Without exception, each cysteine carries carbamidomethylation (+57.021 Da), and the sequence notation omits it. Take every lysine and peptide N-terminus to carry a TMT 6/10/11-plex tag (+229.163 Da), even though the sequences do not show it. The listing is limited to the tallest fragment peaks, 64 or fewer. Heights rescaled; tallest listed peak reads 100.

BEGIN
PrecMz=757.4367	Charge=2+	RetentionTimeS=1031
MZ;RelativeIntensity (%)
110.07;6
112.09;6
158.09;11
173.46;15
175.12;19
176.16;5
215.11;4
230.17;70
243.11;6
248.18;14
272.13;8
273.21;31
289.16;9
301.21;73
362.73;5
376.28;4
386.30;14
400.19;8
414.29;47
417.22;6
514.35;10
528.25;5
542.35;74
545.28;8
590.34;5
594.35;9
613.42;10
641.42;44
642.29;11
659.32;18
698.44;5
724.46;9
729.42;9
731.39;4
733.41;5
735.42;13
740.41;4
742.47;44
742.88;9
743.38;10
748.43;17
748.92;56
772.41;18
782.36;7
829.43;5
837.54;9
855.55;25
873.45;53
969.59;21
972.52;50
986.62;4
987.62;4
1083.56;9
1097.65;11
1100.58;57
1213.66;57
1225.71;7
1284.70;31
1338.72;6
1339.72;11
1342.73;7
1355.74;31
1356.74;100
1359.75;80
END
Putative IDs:
- ALQVTLNQQGGR (prob. 99%)
Chemical formula: C61[13C]4H113N20[15N]O20 | Calculated monoisotopic mass: 1512.8575 Da | Matched intensity: 70% | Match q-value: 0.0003 | Neutral mass: 1512.859 Da
Peak annotations: 112.09 -> immonium R-NH3 | 158.09 -> y1-NH3+ | 175.12 -> y1+ | 215.11 -> y2-NH3+ | 230.17 -> whole tag | 243.11 -> int NQ | 272.13 -> y3-NH3+ | 273.21 -> a1+ | 289.16 -> y3+ | 301.21 -> b1+ | 386.30 -> a2+ | 400.19 -> y4-NH3+ | 414.29 -> b2+ | 417.22 -> y4+ | 514.35 -> a3+ | 528.25 -> y5-NH3+ | 542.35 -> b3+ | 545.28 -> y5+ | 613.42 -> a4+ | 641.42 -> b4+ | 642.29 -> y6-NH3+ | 659.32 -> y6+ | 724.46 -> b5-H2O+ | 742.47 -> b5+ | 748.43 -> precursor-H2O++ | 748.92 -> precursor-NH3++ | 772.41 -> y7+ | 837.54 -> b6-H2O+ | 855.55 -> b6+ | 873.45 -> y8+ | 969.59 -> b7+ | 972.52 -> y9+ | 1083.56 -> y10-NH3+ | 1097.65 -> b8+ | 1100.58 -> y10+ | 1213.66 -> y11+ | 1225.71 -> b9+

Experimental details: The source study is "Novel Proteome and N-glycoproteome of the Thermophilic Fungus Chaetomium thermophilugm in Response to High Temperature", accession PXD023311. This one is from Thermochaetoides thermophila. Sample conditions: strain: CGMCC 3.17990; material: mycelium; medium: CCM medium; time: 3 days growth; temperature: 30, 50 and 55 °C mixed in one TMT set; fraction: 8. Cleaved with trypsin. MS instrument: Q Exactive Plus | fragmentation: HCD.